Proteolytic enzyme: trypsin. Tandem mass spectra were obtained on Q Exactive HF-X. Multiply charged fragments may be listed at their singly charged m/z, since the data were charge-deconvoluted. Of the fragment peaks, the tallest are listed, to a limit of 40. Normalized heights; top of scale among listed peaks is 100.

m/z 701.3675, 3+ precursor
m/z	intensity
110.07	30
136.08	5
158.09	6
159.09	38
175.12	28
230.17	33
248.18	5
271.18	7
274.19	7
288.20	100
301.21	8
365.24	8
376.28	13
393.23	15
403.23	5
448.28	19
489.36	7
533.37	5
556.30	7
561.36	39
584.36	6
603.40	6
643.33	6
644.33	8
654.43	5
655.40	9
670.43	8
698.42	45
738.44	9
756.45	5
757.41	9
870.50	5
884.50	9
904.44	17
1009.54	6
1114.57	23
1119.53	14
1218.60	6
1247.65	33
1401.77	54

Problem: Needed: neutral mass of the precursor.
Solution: It is 2101.081 Da, since (m/z − 1.00728) × 3 gives that value.

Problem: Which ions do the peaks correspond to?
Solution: [(110.07, "imm H"), (158.09, "y1-NH3"), (159.09, "imm W"), (175.12, "y1"), (230.17, "whole tag"), (274.19, "y2"), (301.21, "b1"), (403.23, "y3"), (448.28, "b2"), (533.37, "a3"), (561.36, "b3"), (670.43, "a4"), (698.42, "b4"), (884.50, "b5"), (904.44, "y7"), (1119.53, "y9"), (1218.60, "y10")]

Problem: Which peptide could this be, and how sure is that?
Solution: (tmt)-AFIHWVSQPLMC(cam)EVR, 0.99